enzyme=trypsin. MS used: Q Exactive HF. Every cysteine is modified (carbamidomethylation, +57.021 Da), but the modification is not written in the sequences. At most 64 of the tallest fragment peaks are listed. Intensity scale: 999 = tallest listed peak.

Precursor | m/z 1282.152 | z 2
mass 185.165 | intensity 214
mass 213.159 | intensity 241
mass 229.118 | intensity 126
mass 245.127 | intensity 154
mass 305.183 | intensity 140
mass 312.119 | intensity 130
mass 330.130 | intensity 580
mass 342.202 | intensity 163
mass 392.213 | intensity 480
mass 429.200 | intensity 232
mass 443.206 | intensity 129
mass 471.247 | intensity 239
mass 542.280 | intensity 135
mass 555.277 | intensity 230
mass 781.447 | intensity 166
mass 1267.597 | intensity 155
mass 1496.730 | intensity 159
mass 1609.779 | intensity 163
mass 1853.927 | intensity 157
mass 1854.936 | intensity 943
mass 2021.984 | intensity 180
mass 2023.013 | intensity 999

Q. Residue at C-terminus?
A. It is lysine (K).

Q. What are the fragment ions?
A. y3 +ASK (305.183) | y4 +S (392.213) | y5 +Y (555.277) | y7 +LL (781.447) | y11 (1267.597) | y13 +TQ (1496.730) | y14 +L (1609.779) | y16 +PF (1853.927) | y18 +PA (2021.984) | b2 +LV (213.159) | b3 +E (342.202) | b4 +E (471.247) | b5 +A (542.280) | a2 (185.165) | internal VE (229.118) | internal PF (245.127) | internal EEA-H2O (312.119) | internal EEA (330.130) | internal VEEA (429.200)

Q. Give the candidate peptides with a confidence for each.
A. LVEEAPAPFLTQEQNDLLYSASK
Conf.: near certain, 99%